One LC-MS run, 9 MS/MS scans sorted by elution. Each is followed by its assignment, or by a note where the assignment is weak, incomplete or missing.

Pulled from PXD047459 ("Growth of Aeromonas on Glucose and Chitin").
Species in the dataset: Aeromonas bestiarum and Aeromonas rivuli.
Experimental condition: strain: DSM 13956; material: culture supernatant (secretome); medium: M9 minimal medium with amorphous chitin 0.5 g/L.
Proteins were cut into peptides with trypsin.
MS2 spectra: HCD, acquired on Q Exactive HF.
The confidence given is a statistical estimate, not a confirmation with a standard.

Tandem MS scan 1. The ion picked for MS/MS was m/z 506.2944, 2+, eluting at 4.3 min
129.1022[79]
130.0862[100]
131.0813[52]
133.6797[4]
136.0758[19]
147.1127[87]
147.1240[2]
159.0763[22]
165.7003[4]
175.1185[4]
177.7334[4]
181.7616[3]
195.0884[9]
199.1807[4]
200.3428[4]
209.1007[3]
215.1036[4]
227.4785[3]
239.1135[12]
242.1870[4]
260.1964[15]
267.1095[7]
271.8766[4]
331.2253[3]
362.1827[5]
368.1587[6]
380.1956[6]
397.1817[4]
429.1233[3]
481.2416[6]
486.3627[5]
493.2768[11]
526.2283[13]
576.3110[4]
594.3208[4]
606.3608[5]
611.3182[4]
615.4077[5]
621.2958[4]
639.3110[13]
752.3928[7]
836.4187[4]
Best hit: SATHEILIK (99%)
Mods: none
Precursor error: -1.8 ppm
Backbone bonds with an ion: 6 of 8
Annotation: y1 +K = 147.1127, y2 +I = 260.1964, y4 +IL = 486.3627, y5 +E = 615.4077, b2 +SA = 159.0763, b4 +TH = 397.1817, b5 +E = 526.2283, b6 +I = 639.3110, b7 +L = 752.3928, y1-H2O = 129.1022, y1-NH3 = 130.0862, y2-H2O = 242.1870, b6-H2O = 621.2958, a2 = 131.0813, a6 = 611.3182, TH internal = 239.1135, HE internal = 267.1095, HEI-H2O internal = 362.1827, THE internal = 368.1587, HEI internal = 380.1956, THEI internal = 481.2416, HEIL internal = 493.2768

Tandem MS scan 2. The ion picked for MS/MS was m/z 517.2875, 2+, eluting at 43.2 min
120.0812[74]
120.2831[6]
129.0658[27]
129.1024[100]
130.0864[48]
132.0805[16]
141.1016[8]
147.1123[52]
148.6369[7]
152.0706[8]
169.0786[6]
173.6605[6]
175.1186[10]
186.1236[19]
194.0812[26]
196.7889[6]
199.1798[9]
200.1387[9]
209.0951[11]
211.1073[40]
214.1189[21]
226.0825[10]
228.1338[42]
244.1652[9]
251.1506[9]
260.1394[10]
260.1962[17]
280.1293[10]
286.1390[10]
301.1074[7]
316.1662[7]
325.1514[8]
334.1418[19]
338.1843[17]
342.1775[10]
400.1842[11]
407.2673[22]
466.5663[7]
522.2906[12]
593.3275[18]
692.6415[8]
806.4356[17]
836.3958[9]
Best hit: VQNVADFLK (99%)
Mods: none
Precursor error: +0.1 ppm
Backbone bonds with an ion: 7 of 8
Annotation: y1 +K = 147.1123, y2 +L = 260.1962, y3 +F = 407.2673, y4 +D = 522.2906, y5 +A = 593.3275, y7 +NV = 806.4356, b2 +VQ = 228.1338, b3 +N = 342.1775, y1-H2O = 129.1024, y1-NH3 = 130.0864, y6-NH3^2 = 338.1843, b2-NH3 = 211.1073, b3-NH3 = 325.1514, a2 = 200.1387, NV-CO internal = 186.1236, NV internal = 214.1189, VAD internal = 286.1390, ADF internal = 334.1418, NVAD internal = 400.1842, imm F = 120.0812

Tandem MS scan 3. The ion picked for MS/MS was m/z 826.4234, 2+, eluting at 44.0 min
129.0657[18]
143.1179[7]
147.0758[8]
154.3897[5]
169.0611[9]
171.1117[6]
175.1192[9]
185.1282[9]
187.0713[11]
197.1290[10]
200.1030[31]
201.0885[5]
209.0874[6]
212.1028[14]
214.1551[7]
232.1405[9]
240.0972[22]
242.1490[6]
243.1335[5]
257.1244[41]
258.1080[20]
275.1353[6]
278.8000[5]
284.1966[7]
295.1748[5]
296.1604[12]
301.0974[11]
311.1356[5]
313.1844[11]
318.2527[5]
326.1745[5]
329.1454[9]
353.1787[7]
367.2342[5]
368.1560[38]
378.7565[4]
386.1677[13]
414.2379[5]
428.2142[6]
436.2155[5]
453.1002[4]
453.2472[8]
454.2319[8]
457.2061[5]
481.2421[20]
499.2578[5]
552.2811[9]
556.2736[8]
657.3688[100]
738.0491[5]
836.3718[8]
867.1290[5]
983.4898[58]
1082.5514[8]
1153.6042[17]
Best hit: EGAQIAVPNDPTNLGR (99%)
Mods: none
Precursor error: -0.2 ppm
Backbone bonds with an ion: 9 of 15
Protein: Lipoprotein (metQ, A0ABT7Q4K1)
Annotation: y1 +R = 175.1192, y2 +G = 232.1405, y6 = 657.3688, y9 +PND = 983.4898, y10 +V = 1082.5514, y11 +A = 1153.6042, b2 +EG = 187.0713, b3 +A = 258.1080, b4 +Q = 386.1677, b2-H2O = 169.0611, b3-H2O = 240.0972, b4-H2O = 368.1560, b5-H2O = 481.2421, b6-H2O = 552.2811, GA internal = 129.0657, AV-CO internal = 143.1179, AV internal = 171.1117, IA internal = 185.1282, VP internal = 197.1290, AQ internal = 200.1030, PN internal = 212.1028, QI-CO internal = 214.1551, QI internal = 242.1490, GAQ internal = 257.1244, IAV internal = 284.1966

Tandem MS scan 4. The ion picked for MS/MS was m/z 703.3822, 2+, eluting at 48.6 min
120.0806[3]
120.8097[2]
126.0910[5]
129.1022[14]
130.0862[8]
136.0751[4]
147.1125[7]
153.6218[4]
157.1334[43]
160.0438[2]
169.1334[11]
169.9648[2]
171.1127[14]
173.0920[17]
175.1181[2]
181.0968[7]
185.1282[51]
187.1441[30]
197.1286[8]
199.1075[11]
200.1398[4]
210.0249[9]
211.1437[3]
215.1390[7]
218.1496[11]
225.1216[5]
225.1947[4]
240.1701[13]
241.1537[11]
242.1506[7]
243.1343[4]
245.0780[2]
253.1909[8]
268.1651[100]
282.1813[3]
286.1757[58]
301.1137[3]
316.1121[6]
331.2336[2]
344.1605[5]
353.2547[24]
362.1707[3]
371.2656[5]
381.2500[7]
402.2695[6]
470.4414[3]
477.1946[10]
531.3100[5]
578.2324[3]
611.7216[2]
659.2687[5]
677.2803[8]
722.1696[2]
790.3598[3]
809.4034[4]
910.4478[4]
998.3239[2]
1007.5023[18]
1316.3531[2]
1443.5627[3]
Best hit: LATLPTYDEAIAK (99%)
Mods: none
Precursor error: -0.1 ppm
Backbone bonds with an ion: 10 of 12
Annotation: y1 +K = 147.1125, y2 +A = 218.1496, y3 +I = 331.2336, y4 +A = 402.2695, y5 +E = 531.3100, y7 +YD = 809.4034, y8 +T = 910.4478, y9 +P = 1007.5023, b2 +LA = 185.1282, b3 +T = 286.1757, y1-H2O = 129.1022, y1-NH3 = 130.0862, y2-H2O = 200.1398, b3-H2O = 268.1651, b4-H2O = 381.2500, a2 = 157.1334, PT-CO internal = 171.1127, AT internal = 173.0920, PT-H2O internal = 181.0968, TL-CO internal = 187.1441, TL-H2O internal = 197.1286, PT internal = 199.1075, LP internal = 211.1437, TL internal = 215.1390, DE internal = 245.0780, DEA internal = 316.1121, PTY-H2O internal = 344.1605, PTY internal = 362.1707, PTYD internal = 477.1946, PTYDEA internal = 677.2803, imm Y = 136.0751

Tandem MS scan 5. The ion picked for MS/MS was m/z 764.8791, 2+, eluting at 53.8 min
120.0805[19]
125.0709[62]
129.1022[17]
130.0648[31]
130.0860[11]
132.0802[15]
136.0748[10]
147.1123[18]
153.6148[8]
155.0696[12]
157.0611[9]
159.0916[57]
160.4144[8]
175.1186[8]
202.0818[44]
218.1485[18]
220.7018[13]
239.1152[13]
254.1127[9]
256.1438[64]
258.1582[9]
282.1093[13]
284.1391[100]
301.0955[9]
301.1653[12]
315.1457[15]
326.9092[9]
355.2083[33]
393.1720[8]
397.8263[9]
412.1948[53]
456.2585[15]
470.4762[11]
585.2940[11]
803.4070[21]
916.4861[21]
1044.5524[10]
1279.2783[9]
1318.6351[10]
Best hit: SNPWQLFAETHAK (99%)
Mods: none
Precursor error: -2.2 ppm
Backbone bonds with an ion: 9 of 12
Annotation: y1 +K = 147.1123, y2 +A = 218.1485, y3 +H = 355.2083, y4 +T = 456.2585, y5 +E = 585.2940, y7 +FA = 803.4070, y8 +L = 916.4861, y9 +Q = 1044.5524, b2 +SN = 202.0818, y1-H2O = 129.1022, y1-NH3 = 130.0860, b3-NH3 = 282.1093, PWQ internal = 412.1948, imm F = 120.0805, imm W = 159.0916

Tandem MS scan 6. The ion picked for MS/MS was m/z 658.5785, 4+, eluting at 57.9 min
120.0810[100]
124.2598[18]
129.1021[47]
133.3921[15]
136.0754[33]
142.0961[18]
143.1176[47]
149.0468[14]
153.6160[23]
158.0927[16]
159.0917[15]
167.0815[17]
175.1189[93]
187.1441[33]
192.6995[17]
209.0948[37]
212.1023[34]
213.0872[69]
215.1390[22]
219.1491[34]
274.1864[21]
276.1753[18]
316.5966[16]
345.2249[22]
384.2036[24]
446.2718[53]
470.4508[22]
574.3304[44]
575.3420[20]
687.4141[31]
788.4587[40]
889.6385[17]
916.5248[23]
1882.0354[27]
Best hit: FVHGGEYHTYNPDVVQTLQTAVR (90%)
Mods: none
Precursor error: -1.1 ppm
Backbone bonds with an ion: 9 of 22
Annotation: y1 +R = 175.1189, y2 +V = 274.1864, y3 +A = 345.2249, y4 +T = 446.2718, y5 +Q = 574.3304, y6 +L = 687.4141, y7 +T = 788.4587, y8 +Q = 916.5248, b3 +FVH = 384.2036, y1-NH3 = 158.0927, a2 = 219.1491, TL-CO internal = 187.1441, NP internal = 212.1023, PD internal = 213.0872, TL internal = 215.1390, imm F = 120.0810, imm Y = 136.0754

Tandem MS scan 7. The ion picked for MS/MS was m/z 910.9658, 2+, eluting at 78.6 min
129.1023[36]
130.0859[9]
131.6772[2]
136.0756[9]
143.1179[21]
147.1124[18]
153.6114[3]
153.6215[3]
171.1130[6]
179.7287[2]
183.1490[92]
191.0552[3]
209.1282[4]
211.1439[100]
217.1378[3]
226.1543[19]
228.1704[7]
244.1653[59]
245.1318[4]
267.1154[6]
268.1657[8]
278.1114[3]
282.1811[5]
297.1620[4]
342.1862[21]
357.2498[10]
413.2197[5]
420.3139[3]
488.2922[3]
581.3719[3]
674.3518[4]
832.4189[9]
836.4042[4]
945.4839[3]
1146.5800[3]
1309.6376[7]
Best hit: AVPLMYNSLASGEMLPK (99%)
Mods: none
Precursor error: -2.3 ppm
Backbone bonds with an ion: 10 of 16
Annotation: y1 +K = 147.1124, y2 +P = 244.1653, y3 +L = 357.2498, y4 +M = 488.2922, y6 +GE = 674.3518, y8 +AS = 832.4189, y11 +NSL = 1146.5800, y12 +Y = 1309.6376, b2 +AV = 171.1130, b3 +P = 268.1657, y1-H2O = 129.1023, y1-NH3 = 130.0859, y2-H2O = 226.1543, a2 = 143.1179, PLM internal = 342.1862, imm Y = 136.0756

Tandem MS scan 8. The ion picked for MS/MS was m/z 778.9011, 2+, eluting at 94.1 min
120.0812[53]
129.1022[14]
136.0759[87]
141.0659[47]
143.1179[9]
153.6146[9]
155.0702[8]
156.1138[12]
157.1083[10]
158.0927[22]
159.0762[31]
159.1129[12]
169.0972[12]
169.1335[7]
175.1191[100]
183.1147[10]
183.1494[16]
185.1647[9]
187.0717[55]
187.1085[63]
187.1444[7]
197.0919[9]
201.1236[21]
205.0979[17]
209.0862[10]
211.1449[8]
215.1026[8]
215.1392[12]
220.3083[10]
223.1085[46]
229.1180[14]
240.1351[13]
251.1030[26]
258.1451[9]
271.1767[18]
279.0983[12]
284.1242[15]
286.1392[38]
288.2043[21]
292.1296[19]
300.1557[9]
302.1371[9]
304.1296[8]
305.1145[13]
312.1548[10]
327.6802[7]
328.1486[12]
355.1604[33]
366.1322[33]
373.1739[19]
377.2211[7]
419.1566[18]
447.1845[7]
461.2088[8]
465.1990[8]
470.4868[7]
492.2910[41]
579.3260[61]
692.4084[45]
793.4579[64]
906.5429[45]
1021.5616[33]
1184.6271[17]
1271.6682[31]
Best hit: ADVSYDLTLSGFLR (99%)
Mods: none
Precursor error: -0.4 ppm
Backbone bonds with an ion: 11 of 13
Annotation: y1 +R = 175.1191, y2 +L = 288.2043, y4 +GF = 492.2910, y5 +S = 579.3260, y6 +L = 692.4084, y7 +T = 793.4579, y8 +L = 906.5429, y9 +D = 1021.5616, y10 +Y = 1184.6271, y11 +S = 1271.6682, b2 +AD = 187.0717, b3 +V = 286.1392, b4 +S = 373.1739, y1-H2O = 157.1083, y1-NH3 = 158.0927, y2-NH3 = 271.1767, b4-H2O = 355.1604, a2 = 159.0762, a3 = 258.1451, VS-CO internal = 159.1129, VS-H2O internal = 169.0972, LS-H2O internal = 183.1147, VS internal = 187.1085, LT-CO internal = 187.1444, LS internal = 201.1236, GF internal = 205.0979, DV internal = 215.1026, LT internal = 215.1392, SY-CO internal = 223.1085, DL internal = 229.1180, SY internal = 251.1030, YD internal = 279.0983, DVS-H2O internal = 284.1242, SGF internal = 292.1296, DVS internal = 302.1371, SYD internal = 366.1322, DVSY internal = 465.1990, imm F = 120.0812, imm Y = 136.0759

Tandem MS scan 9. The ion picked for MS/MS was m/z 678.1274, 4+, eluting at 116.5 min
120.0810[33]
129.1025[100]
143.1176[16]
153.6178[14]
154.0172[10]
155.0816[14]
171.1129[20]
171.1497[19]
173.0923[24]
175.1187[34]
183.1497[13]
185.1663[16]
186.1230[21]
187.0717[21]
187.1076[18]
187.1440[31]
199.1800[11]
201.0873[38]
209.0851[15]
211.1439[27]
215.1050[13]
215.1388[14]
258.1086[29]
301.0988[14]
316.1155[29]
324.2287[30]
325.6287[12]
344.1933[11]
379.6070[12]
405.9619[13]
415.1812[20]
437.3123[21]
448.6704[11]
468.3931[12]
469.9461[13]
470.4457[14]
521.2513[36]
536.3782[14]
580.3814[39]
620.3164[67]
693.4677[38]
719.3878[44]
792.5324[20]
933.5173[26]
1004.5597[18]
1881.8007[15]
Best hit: AGKPLIIVAEDVEGEALATLVVNTMR (45%); or AGKPLLIVAEDVEGEALATLVVNTMR (45%)
These differ only by I and L, which have the same mass.
Annotation, assuming the first: y1 +R = 175.1187, y4 +NTM = 521.2513, y5 +V = 620.3164, y6 +V = 719.3878, y8 +TL = 933.5173, y9 +A = 1004.5597, b6 = 580.3814, b7 +I = 693.4677, b8 +V = 792.5324, b3-H2O^2 = 120.0810, GEA internal = 258.1086, AED internal = 316.1155, PLI internal = 324.2287, VAED internal = 415.1812, PLII internal = 437.3123, PLIIV internal = 536.3782